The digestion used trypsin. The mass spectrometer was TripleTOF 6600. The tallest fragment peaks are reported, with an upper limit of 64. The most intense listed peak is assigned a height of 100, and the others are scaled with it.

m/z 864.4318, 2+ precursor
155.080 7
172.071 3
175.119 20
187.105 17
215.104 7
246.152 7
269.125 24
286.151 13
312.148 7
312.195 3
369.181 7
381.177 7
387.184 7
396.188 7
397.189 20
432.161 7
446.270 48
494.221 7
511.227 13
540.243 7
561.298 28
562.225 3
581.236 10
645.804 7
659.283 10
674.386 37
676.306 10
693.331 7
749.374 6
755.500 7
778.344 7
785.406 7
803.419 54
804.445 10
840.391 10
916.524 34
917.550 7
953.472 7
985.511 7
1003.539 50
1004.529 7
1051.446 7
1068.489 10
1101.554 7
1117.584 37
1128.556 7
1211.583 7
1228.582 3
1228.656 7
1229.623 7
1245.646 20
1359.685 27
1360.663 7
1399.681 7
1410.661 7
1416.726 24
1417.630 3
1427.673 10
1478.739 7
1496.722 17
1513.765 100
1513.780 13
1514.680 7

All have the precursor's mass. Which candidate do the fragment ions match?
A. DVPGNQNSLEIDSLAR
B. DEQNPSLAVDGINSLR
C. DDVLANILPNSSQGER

DVPGNQNSLEIDSLAR (A). Matched b and y ions by option: 15 for A, 1 for B and 1 for C.

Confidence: 0.99
Peak labels: 155.08 [int PG] | 172.07 [int GN] | 175.12 [y1] | 187.11 [a2] | 215.10 [b2] | 246.15 [y2] | 269.13 [int PGN] | 369.18 [b4] | 446.27 [y4] | 511.23 [int PGNQN] | 561.30 [y5] | 674.39 [y6] | 785.41 [y7-H2O] | 803.42 [y7] | 916.52 [y8] | 1003.54 [y9] | 1117.58 [y10] | 1245.65 [y11] | 1359.69 [y12] | 1399.68 [y13-NH3] | 1416.73 [y13] | 1496.72 [y14-NH3] | 1513.77 [y14]